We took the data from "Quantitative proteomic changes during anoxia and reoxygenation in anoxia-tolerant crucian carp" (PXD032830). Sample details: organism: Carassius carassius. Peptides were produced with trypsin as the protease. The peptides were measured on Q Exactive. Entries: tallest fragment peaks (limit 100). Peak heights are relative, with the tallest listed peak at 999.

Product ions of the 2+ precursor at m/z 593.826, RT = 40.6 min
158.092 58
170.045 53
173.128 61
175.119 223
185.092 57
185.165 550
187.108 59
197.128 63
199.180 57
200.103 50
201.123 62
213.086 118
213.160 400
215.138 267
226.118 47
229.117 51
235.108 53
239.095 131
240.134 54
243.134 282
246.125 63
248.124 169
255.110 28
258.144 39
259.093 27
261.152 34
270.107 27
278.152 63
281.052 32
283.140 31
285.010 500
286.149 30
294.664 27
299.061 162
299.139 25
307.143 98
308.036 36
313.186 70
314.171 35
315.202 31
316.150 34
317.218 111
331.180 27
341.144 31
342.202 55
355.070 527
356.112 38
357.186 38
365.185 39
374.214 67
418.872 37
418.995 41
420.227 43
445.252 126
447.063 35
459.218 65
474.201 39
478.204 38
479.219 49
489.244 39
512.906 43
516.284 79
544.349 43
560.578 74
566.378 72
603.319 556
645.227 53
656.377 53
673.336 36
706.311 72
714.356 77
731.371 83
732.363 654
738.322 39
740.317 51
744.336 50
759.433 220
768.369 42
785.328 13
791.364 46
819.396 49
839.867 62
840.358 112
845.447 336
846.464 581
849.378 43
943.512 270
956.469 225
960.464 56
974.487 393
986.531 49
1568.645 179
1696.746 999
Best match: VLELESAAAQR
Estimated confidence: 0.99
Mods: none | Theoretical neutral mass: 1185.6354 Da | Backbone bonds with an ion: 8 of 10
Identified fragments:
- y7, 732.363
- y6, 603.319
- a2, 185.165
- b2, 213.160
- y9, 974.487
- y8, 845.447
- y9-H2O, 956.469
- y1, 175.119
- y4, 445.252
- y5, 516.284
- y7-H2O, 714.356
- y3, 374.214
- y1-NH3, 158.092
- b3, 342.202
- y3-NH3, 357.186
- y2-NH3, 286.149